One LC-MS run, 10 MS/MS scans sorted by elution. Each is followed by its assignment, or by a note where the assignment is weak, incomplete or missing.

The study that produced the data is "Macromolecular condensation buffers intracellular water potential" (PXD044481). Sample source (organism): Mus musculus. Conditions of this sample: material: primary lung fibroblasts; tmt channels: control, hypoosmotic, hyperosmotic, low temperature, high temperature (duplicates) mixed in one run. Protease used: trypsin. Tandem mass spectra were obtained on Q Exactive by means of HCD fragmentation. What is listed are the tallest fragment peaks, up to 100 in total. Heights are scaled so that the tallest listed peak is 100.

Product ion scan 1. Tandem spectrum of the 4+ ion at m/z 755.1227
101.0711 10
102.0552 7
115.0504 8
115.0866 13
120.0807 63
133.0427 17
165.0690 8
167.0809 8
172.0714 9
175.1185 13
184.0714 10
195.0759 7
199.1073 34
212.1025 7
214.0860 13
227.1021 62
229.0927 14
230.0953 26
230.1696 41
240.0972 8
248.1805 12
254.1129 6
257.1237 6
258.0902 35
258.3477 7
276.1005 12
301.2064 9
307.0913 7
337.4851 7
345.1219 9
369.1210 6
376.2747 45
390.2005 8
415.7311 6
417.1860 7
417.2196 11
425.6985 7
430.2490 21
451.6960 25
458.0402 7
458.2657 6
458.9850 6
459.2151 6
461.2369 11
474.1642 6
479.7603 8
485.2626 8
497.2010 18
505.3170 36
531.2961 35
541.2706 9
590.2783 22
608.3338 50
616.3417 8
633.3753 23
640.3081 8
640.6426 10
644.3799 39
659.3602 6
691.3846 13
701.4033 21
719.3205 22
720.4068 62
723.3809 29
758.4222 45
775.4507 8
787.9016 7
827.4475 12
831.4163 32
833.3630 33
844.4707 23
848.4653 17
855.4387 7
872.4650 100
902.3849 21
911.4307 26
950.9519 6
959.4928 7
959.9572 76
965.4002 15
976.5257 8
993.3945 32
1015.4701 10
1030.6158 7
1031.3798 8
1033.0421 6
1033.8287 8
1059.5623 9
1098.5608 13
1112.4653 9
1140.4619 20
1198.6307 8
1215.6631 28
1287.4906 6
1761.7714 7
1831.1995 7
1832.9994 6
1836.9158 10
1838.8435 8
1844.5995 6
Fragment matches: Q immonium at 101.0711, E immonium at 102.0552, C(cam) immonium at 133.0427, y1 at 175.1185, internal GGN at 229.0927, cleaved tag at 230.1696, b1 at 301.2064, internal PC[Carbamidomethyl]S at 345.1219, y3 at 417.2196, b2 at 430.2490, internal EPC[Carbamidomethyl]S at 474.1642, b3 at 531.2961, y8^2 at 608.3338, y14^3 at 640.3081, y14^3 isotope at 640.6426, b4 at 644.3799, b5 at 701.4033, y10^2 at 723.3809, b6 at 758.4222, y11^2 at 787.9016, y12^2 at 831.4163, a7 at 844.4707, b7-NH3 at 855.4387, b7 at 872.4650, y13^2 at 911.4307, y14-H2O^2 at 950.9519, y14^2 at 959.9572, y15-H2O^2 at 1015.4701, b9 at 1098.5608, y8-NH3 at 1198.6307, y8 at 1215.6631
Interpretation: [TMT6plex]-AETLGGNPEPC[Carbamidomethyl]SETEPSQK[TMT6plex]ENQR with an M+1 precursor
Assignment confidence: firm, 99%
Intensity explained: 42%

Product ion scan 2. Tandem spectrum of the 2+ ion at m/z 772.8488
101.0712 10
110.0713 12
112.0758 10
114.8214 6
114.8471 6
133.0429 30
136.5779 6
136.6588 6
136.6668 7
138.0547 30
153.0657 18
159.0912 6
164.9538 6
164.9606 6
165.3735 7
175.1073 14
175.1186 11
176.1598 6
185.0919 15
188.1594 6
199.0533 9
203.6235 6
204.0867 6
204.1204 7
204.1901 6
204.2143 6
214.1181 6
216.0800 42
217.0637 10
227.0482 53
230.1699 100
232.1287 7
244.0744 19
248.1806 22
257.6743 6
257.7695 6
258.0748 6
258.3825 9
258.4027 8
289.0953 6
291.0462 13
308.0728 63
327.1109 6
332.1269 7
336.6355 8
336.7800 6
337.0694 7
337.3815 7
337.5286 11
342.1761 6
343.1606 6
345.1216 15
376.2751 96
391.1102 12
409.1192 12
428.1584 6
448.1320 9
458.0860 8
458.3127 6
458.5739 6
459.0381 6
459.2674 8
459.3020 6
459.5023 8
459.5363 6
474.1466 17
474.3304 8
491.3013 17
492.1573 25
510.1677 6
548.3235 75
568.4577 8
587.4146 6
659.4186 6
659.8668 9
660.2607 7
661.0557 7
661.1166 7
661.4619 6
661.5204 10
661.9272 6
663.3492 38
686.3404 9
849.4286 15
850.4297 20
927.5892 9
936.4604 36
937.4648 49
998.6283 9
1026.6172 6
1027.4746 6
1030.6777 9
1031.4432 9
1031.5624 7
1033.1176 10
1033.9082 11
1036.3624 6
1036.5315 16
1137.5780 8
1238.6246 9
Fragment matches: a1 at 133.0429, W immonium at 159.0912, cleaved tag at 230.1699, b2-CH4SO at 244.0744, b2 at 308.0728, b3-CH4SO at 345.1216, y1 at 376.2751, b3-H2O at 391.1102, b3 at 409.1192, y2 at 491.3013, b4-H2O at 492.1573, b4 at 510.1677, y3 at 548.3235, y4 at 663.3492, y5 at 849.4286, y6 at 936.4604
Interpretation: C[Carbamidomethyl]M[Oxidation]TTVSWDGDK[TMT6plex]
Assignment confidence: firm, 99%
Precursor mass error: -1.2 ppm | Intensity explained: 40%

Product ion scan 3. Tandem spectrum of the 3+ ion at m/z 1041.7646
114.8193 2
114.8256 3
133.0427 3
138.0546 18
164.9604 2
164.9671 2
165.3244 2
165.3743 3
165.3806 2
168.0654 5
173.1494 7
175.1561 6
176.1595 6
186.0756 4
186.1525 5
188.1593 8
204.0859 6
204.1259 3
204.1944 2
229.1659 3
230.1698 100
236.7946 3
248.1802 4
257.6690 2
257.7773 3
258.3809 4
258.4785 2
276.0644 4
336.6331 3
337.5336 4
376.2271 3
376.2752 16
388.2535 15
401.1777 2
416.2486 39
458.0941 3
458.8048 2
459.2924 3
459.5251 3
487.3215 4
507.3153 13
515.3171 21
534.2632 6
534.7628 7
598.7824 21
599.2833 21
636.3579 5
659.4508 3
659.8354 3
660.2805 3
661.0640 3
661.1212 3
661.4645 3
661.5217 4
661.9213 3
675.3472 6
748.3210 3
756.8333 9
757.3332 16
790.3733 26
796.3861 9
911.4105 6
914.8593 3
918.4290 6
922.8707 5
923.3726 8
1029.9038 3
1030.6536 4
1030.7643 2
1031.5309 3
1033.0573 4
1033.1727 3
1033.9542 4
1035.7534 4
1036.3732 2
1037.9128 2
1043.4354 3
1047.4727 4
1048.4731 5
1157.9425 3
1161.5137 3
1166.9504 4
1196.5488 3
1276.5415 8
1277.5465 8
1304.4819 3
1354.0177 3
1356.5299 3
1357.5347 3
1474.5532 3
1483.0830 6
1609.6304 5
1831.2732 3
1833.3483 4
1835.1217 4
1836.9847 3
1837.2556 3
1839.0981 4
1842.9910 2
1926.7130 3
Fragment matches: C(cam) immonium at 133.0427, cleaved tag at 230.1698, y1 at 376.2752, a1 at 388.2535, internal DER at 401.1777, b1 at 416.2486, a2 at 487.3215, y2 at 507.3153, b2 at 515.3171, y6^2 at 534.2632, y6^2 isotope at 534.7628, y7^2 at 598.7824, y7^2 isotope at 599.2833, y3 at 636.3579, b3 at 675.3472, y10-NH3^2 at 748.3210, y10^2 at 756.8333, y10^2 isotope at 757.3332, b4 at 790.3733, y4 at 796.3861, y5 at 911.4105, b5 at 918.4290, y13^2 at 922.8707, y13^2 isotope at 923.3726, b6 at 1047.4727, b6 isotope at 1048.4731, b7 at 1161.5137, y7 at 1196.5488, b8 at 1276.5415, b8 isotope at 1277.5465
Interpretation: [TMT6plex]-WVC[Carbamidomethyl]DQENDC[Carbamidomethyl]GDNSDERDC[Carbamidomethyl]EMK[TMT6plex] with an M+3 precursor
Assignment confidence: firm, 98%
Intensity explained: 61%

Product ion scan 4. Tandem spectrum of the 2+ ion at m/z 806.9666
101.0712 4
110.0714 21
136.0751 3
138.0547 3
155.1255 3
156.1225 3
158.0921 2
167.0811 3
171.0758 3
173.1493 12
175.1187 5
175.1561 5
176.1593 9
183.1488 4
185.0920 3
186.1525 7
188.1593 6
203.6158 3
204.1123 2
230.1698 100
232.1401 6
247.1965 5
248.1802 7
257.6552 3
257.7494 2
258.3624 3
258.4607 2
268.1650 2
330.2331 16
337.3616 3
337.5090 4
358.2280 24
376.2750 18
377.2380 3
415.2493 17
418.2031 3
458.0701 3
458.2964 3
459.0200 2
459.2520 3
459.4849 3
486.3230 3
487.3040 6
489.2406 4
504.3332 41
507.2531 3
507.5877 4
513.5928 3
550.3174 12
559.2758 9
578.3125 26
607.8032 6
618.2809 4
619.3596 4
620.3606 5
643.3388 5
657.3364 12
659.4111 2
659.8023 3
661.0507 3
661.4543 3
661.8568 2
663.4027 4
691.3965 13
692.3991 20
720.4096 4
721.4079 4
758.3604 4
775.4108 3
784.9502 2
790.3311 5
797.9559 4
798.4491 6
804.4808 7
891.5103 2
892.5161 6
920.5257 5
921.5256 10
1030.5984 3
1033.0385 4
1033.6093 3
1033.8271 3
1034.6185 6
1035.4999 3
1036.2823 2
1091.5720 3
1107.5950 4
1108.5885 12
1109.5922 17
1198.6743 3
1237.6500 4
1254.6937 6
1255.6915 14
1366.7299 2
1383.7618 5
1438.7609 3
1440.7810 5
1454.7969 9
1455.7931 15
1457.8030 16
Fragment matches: Q immonium at 101.0712, Y immonium at 136.0751, cleaved tag at 230.1698, a1 at 330.2331, b1 at 358.2280, y1 at 376.2750, b2 at 415.2493, y2-H2O at 486.3230, y2-NH3 at 487.3040, y2 at 504.3332, a3 at 550.3174, b3 at 578.3125, y3 at 619.3596, y3 isotope at 620.3606, a4 at 663.4027, b4 at 691.3965, b4 isotope at 692.3991, y4 at 720.4096, y4 isotope at 721.4079, b5 at 804.4808, b6 at 891.5103, b6 isotope at 892.5161, y6 at 920.5257, y6 isotope at 921.5256, y7 at 1033.6093, y7 isotope at 1034.6185, b8 at 1107.5950, b8 isotope at 1108.5885, b8 2nd isotope at 1109.5922
Interpretation: [TMT6plex]-QGYILSTDQK[TMT6plex] with an M+2 precursor
Assignment confidence: firm, 99%
Intensity explained: 54%

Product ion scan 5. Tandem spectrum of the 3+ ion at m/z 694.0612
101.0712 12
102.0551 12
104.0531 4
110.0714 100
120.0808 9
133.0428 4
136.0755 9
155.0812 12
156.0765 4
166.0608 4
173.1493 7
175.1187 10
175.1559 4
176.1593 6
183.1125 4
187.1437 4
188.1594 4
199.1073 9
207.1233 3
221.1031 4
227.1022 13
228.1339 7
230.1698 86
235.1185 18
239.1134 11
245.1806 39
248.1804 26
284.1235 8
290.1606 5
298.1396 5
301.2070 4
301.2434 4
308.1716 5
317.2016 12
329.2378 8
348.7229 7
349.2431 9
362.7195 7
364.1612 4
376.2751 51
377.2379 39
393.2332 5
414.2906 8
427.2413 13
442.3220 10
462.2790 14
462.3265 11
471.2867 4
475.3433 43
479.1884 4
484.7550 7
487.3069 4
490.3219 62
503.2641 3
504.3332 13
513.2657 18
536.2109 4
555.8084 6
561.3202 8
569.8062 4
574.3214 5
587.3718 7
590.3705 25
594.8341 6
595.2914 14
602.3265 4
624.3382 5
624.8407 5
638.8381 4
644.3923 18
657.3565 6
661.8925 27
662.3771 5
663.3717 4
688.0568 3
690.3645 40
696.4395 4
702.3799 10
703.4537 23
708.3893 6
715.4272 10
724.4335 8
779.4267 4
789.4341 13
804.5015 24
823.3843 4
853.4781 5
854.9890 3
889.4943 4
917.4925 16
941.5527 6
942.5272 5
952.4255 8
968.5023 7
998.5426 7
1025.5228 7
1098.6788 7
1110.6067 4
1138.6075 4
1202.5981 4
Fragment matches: E immonium at 102.0551, H immonium at 110.0714, F immonium at 120.0808, internal PH-CO at 207.1233, internal HT-H2O at 221.1031, cleaved tag at 230.1698, internal PH at 235.1185, internal HT at 239.1134, internal GIH at 308.1716, a1 at 349.2431, b4^2 at 362.7195, internal PHE at 364.1612, y1 at 376.2751, b1 at 377.2379, b5^2 at 427.2413, y6-H2O^2 at 462.2790, a2 at 462.3265, y6^2 at 471.2867, y2 at 475.3433, internal PHEN[Deamidated] at 479.1884, b6^2 at 484.7550, b2 at 490.3219, b7^2 at 513.2657, internal PHEN[Deamidated]G at 536.2109, b8^2 at 569.8062, b3 at 587.3718, y3 at 590.3705, a4 at 696.4395, y4 at 703.4537, b4 at 724.4335, y5 at 804.5015, b5 at 853.4781, y6 at 941.5527, b6 at 968.5023, b7 at 1025.5228, a8 at 1110.6067, b8 at 1138.6075
Interpretation: [TMT6plex]-FIPHEN[Deamidated]GIHTIDVK[TMT6plex] with an M+1 precursor
Assignment confidence: good, 90%
Intensity explained: 55%

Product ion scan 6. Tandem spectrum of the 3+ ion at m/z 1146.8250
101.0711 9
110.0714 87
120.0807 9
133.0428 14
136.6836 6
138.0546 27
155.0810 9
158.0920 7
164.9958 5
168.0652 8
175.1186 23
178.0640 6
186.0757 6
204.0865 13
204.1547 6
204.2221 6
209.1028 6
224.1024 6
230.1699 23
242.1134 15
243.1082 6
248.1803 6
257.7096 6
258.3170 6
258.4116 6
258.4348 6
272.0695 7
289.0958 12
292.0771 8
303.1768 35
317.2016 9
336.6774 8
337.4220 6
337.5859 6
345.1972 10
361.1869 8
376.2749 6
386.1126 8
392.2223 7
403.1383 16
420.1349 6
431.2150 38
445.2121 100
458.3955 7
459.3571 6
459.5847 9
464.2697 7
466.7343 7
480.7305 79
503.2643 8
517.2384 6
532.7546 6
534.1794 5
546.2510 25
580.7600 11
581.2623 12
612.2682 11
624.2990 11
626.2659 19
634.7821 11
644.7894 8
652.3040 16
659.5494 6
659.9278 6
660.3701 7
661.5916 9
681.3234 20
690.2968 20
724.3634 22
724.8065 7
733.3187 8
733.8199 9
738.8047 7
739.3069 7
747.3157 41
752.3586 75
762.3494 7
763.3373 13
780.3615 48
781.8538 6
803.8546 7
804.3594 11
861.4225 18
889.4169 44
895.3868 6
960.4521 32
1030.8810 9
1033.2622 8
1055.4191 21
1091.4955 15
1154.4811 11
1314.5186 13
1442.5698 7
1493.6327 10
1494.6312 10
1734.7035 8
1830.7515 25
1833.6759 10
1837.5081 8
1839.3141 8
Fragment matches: Q immonium at 101.0711, H immonium at 110.0714, F immonium at 120.0807, C(cam) immonium at 133.0428, internal PG at 155.0810, y1-NH3 at 158.0920, y1 at 175.1186, internal AH at 209.1028, internal PGS-H2O at 224.1024, cleaved tag at 230.1699, internal PGS at 242.1134, internal QN at 243.1082, internal C[Carbamidomethyl]Q at 289.0958, internal MC[Carbamidomethyl] at 292.0771, y3 at 303.1768, b1 at 317.2016, internal C[Carbamidomethyl]QN at 403.1383, internal MC[Carbamidomethyl]Q at 420.1349, b6^2 at 445.2121, b2 at 464.2697, b7^2 at 480.7305, internal PGSFQ at 517.2384, internal MC[Carbamidomethyl]QN at 534.1794, b8^2 at 546.2510, b3 at 624.2990, b9^2 at 626.2659, y6 at 652.3040, b4 at 681.3234, b10^2 at 690.2968, a5 at 724.3634, b11-NH3^2 at 738.8047, b11-NH3^2 isotope at 739.3069, b11^2 at 747.3157, b5 at 752.3586, y7-H2O at 762.3494, y7-NH3 at 763.3373, y7 at 780.3615, b12^2 at 803.8546, b12^2 isotope at 804.3594, a6 at 861.4225, b6 at 889.4169, y8 at 895.3868, b7 at 960.4521, y9 at 1055.4191, b8 at 1091.4955, y10 at 1154.4811, y11 at 1314.5186, y12 at 1442.5698, b11 at 1493.6327, b11 isotope at 1494.6312, y16 at 1830.7515
Interpretation: [TMT6plex]-SFC[Carbamidomethyl]GAHAMC[Carbamidomethyl]QNLPGSFQC[Carbamidomethyl]VC[Carbamidomethyl]DQGYEGAR with an M+2 precursor
Assignment confidence: firm, 99%
Intensity explained: 72%

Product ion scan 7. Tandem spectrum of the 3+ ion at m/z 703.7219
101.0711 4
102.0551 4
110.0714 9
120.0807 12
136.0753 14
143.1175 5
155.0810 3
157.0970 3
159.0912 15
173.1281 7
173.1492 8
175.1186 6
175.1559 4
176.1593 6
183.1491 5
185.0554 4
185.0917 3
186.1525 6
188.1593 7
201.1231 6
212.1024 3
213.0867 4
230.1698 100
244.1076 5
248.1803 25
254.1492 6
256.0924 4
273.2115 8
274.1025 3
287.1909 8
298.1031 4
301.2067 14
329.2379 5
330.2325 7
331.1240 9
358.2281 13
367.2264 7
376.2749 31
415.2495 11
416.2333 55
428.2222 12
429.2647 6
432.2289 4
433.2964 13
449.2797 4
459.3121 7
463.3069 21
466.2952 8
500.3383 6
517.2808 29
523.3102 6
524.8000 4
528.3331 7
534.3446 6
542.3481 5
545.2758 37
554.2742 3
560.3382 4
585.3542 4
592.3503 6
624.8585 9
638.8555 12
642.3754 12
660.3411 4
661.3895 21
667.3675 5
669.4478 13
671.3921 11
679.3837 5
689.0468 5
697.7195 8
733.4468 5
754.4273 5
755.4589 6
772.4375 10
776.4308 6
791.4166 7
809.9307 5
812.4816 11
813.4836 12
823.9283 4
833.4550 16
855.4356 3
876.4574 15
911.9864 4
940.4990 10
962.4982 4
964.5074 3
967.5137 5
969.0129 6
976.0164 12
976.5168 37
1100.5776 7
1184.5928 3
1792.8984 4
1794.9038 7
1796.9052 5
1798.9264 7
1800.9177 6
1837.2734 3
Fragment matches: E immonium at 102.0551, cleaved tag at 230.1698, b1 at 287.1909, a2 at 330.2325, b2 at 358.2281, y1 at 376.2749, b3 at 415.2495, y2 at 463.3069, a4 at 500.3383, b4 at 528.3331, b5 at 585.3542, y3 at 592.3503, b6 at 642.3754, y4 at 679.3837, precursor-H2O^3 at 697.7195, b7 at 755.4589, y5 at 776.4308, y14^2 at 791.4166, b8 at 812.4816, y6 at 833.4550, y17^2 at 911.9864, y9 at 1184.5928
Interpretation: [TMT6plex]-GAGIGGLGITVEGPSESK[TMT6plex] + a sodium ion in place of a proton (+21.982 Da) (site open)
Assignment confidence: good, 90%

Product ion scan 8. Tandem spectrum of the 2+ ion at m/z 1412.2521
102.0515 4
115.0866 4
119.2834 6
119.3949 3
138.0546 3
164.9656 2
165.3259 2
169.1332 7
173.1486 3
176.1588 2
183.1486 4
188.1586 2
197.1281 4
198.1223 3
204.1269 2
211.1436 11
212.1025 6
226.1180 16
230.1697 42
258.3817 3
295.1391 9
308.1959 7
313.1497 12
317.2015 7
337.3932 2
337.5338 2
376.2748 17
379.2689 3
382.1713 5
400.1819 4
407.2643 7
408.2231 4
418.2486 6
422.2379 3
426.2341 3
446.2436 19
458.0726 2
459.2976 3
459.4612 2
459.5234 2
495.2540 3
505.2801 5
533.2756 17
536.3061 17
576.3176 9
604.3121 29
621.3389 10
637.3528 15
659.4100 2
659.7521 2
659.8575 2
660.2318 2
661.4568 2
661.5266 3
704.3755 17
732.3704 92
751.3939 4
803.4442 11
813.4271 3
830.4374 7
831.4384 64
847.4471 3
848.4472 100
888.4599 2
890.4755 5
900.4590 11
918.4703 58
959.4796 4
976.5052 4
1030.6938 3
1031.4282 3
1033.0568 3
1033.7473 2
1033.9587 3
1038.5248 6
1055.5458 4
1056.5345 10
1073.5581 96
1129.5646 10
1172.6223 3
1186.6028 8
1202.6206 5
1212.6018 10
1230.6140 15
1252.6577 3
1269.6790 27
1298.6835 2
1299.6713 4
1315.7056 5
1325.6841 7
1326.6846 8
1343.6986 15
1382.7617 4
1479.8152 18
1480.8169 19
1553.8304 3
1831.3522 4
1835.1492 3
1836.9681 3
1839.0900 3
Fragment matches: internal PV-CO at 169.1332, internal IP-CO at 183.1486, internal PV at 197.1281, internal PQ-CO at 198.1223, internal IP at 211.1436, internal PN at 212.1025, internal PQ at 226.1180, cleaved tag at 230.1697, internal PNT-H2O at 295.1391, internal PLP at 308.1959, internal PNT at 313.1497, b1 at 317.2015, y1 at 376.2748, internal SPNT at 400.1819, internal PLPV at 407.2643, a2 at 418.2486, internal PVPQ at 422.2379, internal PNTI at 426.2341, b2 at 446.2436, a3 at 505.2801, b3 at 533.2756, y2 at 536.3061, a4 at 576.3176, b4 at 604.3121, y3 at 637.3528, a5 at 704.3755, b5 at 732.3704, y4 at 751.3939, a6 at 803.4442, b6-H2O at 813.4271, y5-H2O at 830.4374, b6 at 831.4384, y5 at 848.4472, a7 at 890.4755, b7-H2O at 900.4590, b7 at 918.4703, y6-NH3 at 959.4796, y6 at 976.5052, y7-H2O at 1055.5458, y7-NH3 at 1056.5345, y7 at 1073.5581, b9 at 1129.5646, y8 at 1172.6223, a10 at 1202.6206, b10-H2O at 1212.6018, b10 at 1230.6140, y9-NH3 at 1252.6577, y9 at 1269.6790, a11 at 1315.7056, b11-H2O at 1325.6841, b11-H2O isotope at 1326.6846, b11 at 1343.6986, y10 at 1382.7617, y11 at 1479.8152, y11 isotope at 1480.8169, b13 at 1553.8304
Interpretation: [TMT6plex]-SESAQVSPNTIPLPVPQPNTC[Carbamidomethyl]K[TMT6plex] with an M+1 precursor
Assignment confidence: firm, 99%
Intensity explained: 87%

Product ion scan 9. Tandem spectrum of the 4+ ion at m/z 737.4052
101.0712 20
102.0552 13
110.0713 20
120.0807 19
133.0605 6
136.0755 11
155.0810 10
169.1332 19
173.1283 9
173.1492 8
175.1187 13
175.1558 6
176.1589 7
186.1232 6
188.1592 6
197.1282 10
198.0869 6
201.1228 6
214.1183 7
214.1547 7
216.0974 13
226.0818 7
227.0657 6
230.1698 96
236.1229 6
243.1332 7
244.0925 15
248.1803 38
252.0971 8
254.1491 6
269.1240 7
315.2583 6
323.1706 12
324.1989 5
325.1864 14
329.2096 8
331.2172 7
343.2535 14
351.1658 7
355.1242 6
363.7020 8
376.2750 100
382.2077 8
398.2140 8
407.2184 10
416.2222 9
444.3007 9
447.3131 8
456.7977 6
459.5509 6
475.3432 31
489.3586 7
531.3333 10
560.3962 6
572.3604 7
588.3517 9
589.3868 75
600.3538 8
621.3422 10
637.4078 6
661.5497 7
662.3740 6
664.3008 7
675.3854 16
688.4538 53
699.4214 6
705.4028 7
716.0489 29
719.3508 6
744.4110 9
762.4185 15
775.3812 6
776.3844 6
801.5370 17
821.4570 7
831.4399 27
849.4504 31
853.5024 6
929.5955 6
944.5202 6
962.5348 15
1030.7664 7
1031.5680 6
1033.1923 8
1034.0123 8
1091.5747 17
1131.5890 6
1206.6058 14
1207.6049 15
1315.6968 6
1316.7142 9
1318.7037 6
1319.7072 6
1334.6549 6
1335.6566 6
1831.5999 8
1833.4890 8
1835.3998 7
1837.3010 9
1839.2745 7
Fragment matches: Q immonium at 101.0712, E immonium at 102.0552, cleaved tag at 230.1698, internal GPV at 254.1491, internal NGP at 269.1240, internal PVQ at 325.1864, b1 at 331.2172, y1 at 376.2750, internal GPVQ at 382.2077, b2 at 444.3007, y2 at 475.3432, b3 at 531.3333, y3-NH3 at 572.3604, b4 at 588.3517, y3 at 589.3868, b5 at 675.3854, y4 at 688.4538, b6-H2O at 744.4110, b6 at 762.4185, y5 at 801.5370, a7 at 821.4570, b7-H2O at 831.4399, b7 at 849.4504, y6 at 929.5955, b8-H2O at 944.5202, b8 at 962.5348, b9 at 1091.5747, b10 at 1206.6058, b10 isotope at 1207.6049, b11 at 1334.6549, b11 isotope at 1335.6566
Interpretation: [TMT6plex]-TLSGSSSLEDQNTVNGPVQIVNVK[TMT6plex] with an M+2 precursor
Assignment confidence: good, 90%
Next best: [TMT6plex]-TLSGSSSLEDQNTVN[Deamidated]GPVQIVNVK[TMT6plex] with an M+1 precursor [speculative, 10%]
Intensity explained: 52%

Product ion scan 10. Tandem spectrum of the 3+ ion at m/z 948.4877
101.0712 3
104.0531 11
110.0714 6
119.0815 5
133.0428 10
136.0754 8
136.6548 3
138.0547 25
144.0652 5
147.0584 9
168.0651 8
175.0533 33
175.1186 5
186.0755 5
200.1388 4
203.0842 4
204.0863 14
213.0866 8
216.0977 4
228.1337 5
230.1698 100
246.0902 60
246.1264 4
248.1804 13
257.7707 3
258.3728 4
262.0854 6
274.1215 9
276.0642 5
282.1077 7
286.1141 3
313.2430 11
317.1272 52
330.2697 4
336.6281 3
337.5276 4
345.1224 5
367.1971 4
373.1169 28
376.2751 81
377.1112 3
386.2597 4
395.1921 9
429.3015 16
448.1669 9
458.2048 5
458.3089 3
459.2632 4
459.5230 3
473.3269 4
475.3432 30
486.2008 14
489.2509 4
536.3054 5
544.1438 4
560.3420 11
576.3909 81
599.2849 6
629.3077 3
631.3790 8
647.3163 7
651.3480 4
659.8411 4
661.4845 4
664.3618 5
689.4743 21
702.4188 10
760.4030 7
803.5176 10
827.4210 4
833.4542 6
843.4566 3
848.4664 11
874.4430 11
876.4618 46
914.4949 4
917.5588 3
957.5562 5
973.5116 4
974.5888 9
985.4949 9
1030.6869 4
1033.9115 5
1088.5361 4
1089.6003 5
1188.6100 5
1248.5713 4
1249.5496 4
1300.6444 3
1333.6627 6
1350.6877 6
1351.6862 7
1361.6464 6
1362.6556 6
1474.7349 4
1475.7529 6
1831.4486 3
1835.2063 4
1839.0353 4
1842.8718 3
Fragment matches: Q immonium at 101.0712, C(cam) immonium at 133.0428, Y immonium at 136.0754, cleaved tag at 230.1698, y1 at 376.2751, b3 at 489.2509, y2 at 536.3054, b5-H2O at 629.3077, b5 at 647.3163, y3 at 664.3618, b6 at 760.4030, y4 at 827.4210, b7 at 874.4430, b8 at 973.5116, y6 at 985.4949, b10 at 1188.6100, y9 at 1300.6444
Interpretation: [TMT6plex]-SGDASINVTNLQ[Deamidated]LSDIGTYQC[Carbamidomethyl]K[TMT6plex]
Assignment confidence: tentative, 55%
Next best: [TMT6plex]-SGDASINVTNLQLSDIGTYQC[Carbamidomethyl]K[TMT6plex] with an M+1 precursor [speculative, 35%]